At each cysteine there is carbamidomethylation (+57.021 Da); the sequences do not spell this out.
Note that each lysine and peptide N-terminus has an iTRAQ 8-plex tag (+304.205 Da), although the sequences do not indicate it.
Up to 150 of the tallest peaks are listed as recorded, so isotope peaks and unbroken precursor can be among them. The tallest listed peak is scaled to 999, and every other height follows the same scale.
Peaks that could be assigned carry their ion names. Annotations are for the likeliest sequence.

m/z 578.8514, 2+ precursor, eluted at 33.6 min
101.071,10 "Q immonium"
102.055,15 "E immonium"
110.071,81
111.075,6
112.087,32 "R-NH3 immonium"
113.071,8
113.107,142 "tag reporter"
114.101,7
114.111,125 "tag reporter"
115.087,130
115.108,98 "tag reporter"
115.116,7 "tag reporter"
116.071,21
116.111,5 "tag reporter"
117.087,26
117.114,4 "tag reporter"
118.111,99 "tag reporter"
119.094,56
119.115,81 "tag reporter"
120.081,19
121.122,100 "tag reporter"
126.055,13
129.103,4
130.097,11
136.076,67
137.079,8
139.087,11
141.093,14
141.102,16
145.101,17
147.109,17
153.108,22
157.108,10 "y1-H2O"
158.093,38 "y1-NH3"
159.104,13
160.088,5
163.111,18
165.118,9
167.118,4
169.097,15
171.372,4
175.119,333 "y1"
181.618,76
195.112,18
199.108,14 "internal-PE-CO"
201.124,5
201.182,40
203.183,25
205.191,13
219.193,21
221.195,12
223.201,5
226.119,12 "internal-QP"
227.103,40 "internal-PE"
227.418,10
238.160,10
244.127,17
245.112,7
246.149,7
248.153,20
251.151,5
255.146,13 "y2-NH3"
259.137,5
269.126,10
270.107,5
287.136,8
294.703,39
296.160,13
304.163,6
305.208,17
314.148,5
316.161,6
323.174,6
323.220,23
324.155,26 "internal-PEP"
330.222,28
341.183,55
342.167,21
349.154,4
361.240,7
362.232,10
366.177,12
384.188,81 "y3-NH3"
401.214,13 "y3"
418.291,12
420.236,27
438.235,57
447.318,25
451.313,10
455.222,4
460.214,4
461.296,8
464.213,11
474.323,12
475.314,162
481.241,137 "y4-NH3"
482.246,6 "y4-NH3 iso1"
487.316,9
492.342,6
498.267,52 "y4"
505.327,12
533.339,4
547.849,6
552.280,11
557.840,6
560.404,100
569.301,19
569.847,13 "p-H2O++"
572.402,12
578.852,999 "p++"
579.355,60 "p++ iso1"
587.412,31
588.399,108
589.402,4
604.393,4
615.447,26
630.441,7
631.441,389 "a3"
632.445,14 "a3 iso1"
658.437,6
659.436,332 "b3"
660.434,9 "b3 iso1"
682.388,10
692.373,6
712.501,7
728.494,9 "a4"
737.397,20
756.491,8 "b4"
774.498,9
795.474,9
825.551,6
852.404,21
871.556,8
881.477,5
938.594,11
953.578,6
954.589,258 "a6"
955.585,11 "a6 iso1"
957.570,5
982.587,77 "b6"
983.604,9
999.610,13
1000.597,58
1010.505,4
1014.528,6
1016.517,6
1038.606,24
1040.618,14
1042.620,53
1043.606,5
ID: LIQPEPR [45%]; or LIQPPER [15%]
Two adjacent residues could be the other way round.
Precursor neutral mass: 1155.688 Da

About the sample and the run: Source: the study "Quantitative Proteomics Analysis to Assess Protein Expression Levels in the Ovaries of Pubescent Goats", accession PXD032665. Origin (species): Capra hircus. Sample conditions: strain: Anhui white goat; material: ovary; itraq mix: prepubertal and pubertal ovaries. The protease here was trypsin. MS/MS acquired on Q Exactive HF.